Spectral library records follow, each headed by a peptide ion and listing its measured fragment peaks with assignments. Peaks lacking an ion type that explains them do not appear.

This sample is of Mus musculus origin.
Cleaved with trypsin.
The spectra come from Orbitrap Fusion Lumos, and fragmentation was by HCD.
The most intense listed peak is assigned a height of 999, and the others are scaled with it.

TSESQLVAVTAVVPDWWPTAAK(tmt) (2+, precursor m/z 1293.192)
189.087: 63 <b2>
216.098: 71 <internal-SQ>
230.170: 448 <intact tag>
300.119: 93 <b3-18>
327.131: 86 <internal-ESQ-18>
343.199: 75 <internal-AVTA>
345.140: 74 <internal-ESQ>
376.276: 410 <y1>
399.165: 115 <internal-PDW>
447.314: 148 <y2>
458.224: 82 <internal-ESQL>
518.351: 127 <y3>
533.221: 95 <b5>
628.292: 87 <b6-18>
698.440: 72 <y5-18>
716.450: 999 <y5>
816.408: 86 <b8>
902.530: 219 <y6>
1088.609: 246 <y7>
1300.688: 574 <y9>
1399.757: 128 <y10>
1498.827: 79 <y11>
Match confidence: 99%

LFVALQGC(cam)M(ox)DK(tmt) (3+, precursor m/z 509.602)
120.081: 986 <immonium F>
133.043: 157 <immonium C(cam)>
143.118: 78 <internal-VA-28>
157.133: 163 <internal-AL-28>
171.113: 226 <internal-VA>
185.128: 105 <internal-AL>
186.087: 93 <internal-QG>
218.059: 59 <internal-GC(cam)>
219.149: 163 <internal-FV-28>
230.170: 444 <intact tag>
233.165: 999 <a2>
242.150: 149 <internal-LQ>
247.144: 168 <internal-FV>
261.160: 591 <b2>
263.070: 33 <internal-M(ox)D>
284.197: 84 <internal-VAL>
287.674: 121 <y3-64^2+>
299.171: 60 <internal-LQG>
313.187: 44 <internal-ALQ>
318.181: 150 <internal-FVA>
319.672: 40 <y3^2+>
346.119: 22 <internal-QGC(cam)>
359.249: 25 <y1-17>
360.228: 173 <b3>
370.209: 24 <internal-ALQG>
376.276: 984 <y1>
399.688: 42 <y4^2+>
403.270: 51 <a4>
431.265: 108 <b4>
473.292: 59 <y2-18>
483.223: 84 <y6-18^2+>
483.724: 85 <y6-18^2+ iso1>
491.303: 814 <y2>
544.350: 22 <b5>
574.340: 543 <y3-64>
638.338: 271 <y3>
734.370: 147 <y4-64>
791.391: 546 <y5-64>
798.368: 55 <y4>
855.390: 208 <y5>
919.449: 96 <y6-64>
966.423: 55 <y6-17>
983.448: 30 <y6>
984.452: 33 <y6 iso1>
Match confidence: 99%

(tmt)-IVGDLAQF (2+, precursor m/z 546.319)
120.081: 73 <immonium F>
166.086: 75 <y1>
200.103: 23 <internal-AQ>
230.170: 69 <intact tag>
276.134: 113 <y2-18>
277.118: 78 <y2-17>
294.145: 11 <y2>
315.259: 41 <a1>
343.254: 98 <b1>
442.323: 63 <b2>
499.344: 41 <b3>
614.371: 999 <b4>
699.460: 59 <a5>
727.455: 398 <b5>
770.497: 29 <a6>
798.492: 151 <b6>
926.550: 14 <b7>
Match confidence: 99%

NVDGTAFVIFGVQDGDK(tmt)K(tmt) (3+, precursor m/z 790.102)
120.081: 276 <immonium F>
186.124: 999 <a2>
191.118: 60 <internal-AF-28>
197.092: 90 <b2-17>
214.119: 222 <b2>
219.113: 164 <internal-AF>
219.149: 121 <internal-FV-28>
230.170: 496 <intact tag>
247.144: 189 <internal-FV>
256.093: 186 <internal-DGT-18>
274.104: 102 <internal-DGT>
312.119: 55 <b3-17>
318.181: 224 <internal-AFV>
329.146: 84 <b3>
345.141: 79 <internal-DGTA>
360.229: 56 <internal-FVI>
367.271: 471 <y2^2+>
376.276: 428 <y1>
453.295: 732 <y4^2+>
510.809: 72 <y5^2+>
540.241: 70 <b6-18>
541.225: 52 <b6-17>
574.838: 163 <y6^2+>
624.372: 179 <y7^2+>
652.883: 582 <y8^2+>
687.309: 62 <b7-18>
726.417: 973 <y9^2+>
733.534: 611 <y2>
782.959: 810 <y10^2+>
832.492: 351 <y11^2+>
848.561: 67 <y3>
905.581: 546 <y4>
906.027: 283 <y12^2+>
941.544: 88 <y13^2+>
1020.607: 313 <y5>
1078.094: 49 <y16^2+>
1130.655: 94 <y6-18>
1131.641: 174 <y6-17>
1148.664: 287 <y6>
1247.736: 123 <y7>
1304.756: 531 <y8>
1451.824: 554 <y9>
1564.908: 259 <y10>
Match confidence: 99%

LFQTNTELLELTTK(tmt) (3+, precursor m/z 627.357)
120.081: 214 <immonium F>
185.092: 34 <internal-TT-18>
187.144: 24 <internal-LT-28>
197.128: 48 <internal-LT-18>
199.180: 41 <internal-LL-28>
203.102: 19 <internal-TT>
212.103: 35 <internal-QT-18>
213.087: 49 <internal-TE-18>
215.139: 124 <internal-LT>
216.098: 80 <internal-TN>
225.123: 33 <internal-EL-18>
227.175: 39 <internal-LL>
230.113: 33 <internal-QT>
230.170: 199 <intact tag>
231.098: 42 <internal-TE>
233.165: 184 <a2>
243.134: 125 <internal-EL>
261.160: 70 <b2>
276.134: 67 <internal-FQ>
299.135: 38 <internal-TNT-18>
317.146: 34 <internal-TNT>
326.171: 50 <internal-TEL-18>
327.130: 49 <internal-NTE-18>
344.181: 48 <internal-TEL>
345.141: 30 <internal-NTE>
356.218: 37 <internal-ELL>
359.171: 26 <internal-FQT-18>
376.276: 615 <y1>
377.182: 26 <internal-FQT>
389.218: 51 <b3>
446.188: 32 <internal-TNTE>
458.225: 49 <internal-NTEL>
459.313: 44 <y2-18>
472.256: 20 <b4-18>
477.323: 841 <y2>
490.266: 35 <b4>
560.361: 51 <y3-18>
578.371: 999 <y3>
588.355: 33 <y8^2+>
604.309: 26 <b5>
673.444: 80 <y4-18>
687.339: 49 <b6-18>
688.329: 32 <b6-17>
691.455: 416 <y4>
705.356: 37 <b6>
802.487: 148 <y5-18>
816.388: 106 <b7-18>
817.374: 87 <b7-17>
820.497: 244 <y5>
834.399: 109 <b7>
915.570: 61 <y6-18>
929.470: 78 <b8-18>
930.457: 100 <b8-17>
933.581: 89 <y6>
947.482: 68 <b8>
1028.655: 23 <y7-18>
1046.665: 22 <y7>
Match confidence: 99%